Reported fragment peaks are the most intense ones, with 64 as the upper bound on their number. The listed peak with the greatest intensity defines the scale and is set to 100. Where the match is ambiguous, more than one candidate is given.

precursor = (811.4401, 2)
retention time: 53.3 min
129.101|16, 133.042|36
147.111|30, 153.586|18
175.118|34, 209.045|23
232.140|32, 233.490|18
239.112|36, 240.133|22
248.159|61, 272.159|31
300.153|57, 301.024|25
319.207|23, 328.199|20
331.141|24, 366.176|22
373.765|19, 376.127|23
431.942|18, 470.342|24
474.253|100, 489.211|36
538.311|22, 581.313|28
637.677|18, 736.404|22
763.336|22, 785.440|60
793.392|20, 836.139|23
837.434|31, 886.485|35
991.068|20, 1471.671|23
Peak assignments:
- y4, 474.253
- y2, 248.159
- y7, 785.440
- b3, 300.153
- y8, 886.485
- b8, 837.434
- a3, 272.159
- y1, 147.111
- b7, 736.404
- y1-H2O, 129.101
First choice: ADIISVHTPLTPETK
Probability correct: 90%
PTMs: none
Formula: C72H120N18O24
Error: -4.1 ppm
Matched intensity: 41%
Protein match: D-3-phosphoglycerate dehydrogenase (serA, A0A0K2GHQ9)
Stretches of unproven order: A1-I3, I4-H7, P9-T11, P12-E13

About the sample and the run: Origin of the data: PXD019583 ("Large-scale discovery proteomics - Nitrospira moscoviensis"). Organism of origin: Nitrospira moscoviensis. Experimental condition: run type: fraction series; strain: M-1; genome: NZ_CP011801.1; material: cells; medium: NOB mineral salts medium with nitrite; setting: membrane bioreactor, steady state; extract: soluble protein fraction, high pH reversed-phase fractionated; fraction: high pH fraction 4. The proteins had been digested by trypsin. The experiment used Q Exactive as its mass spectrometer.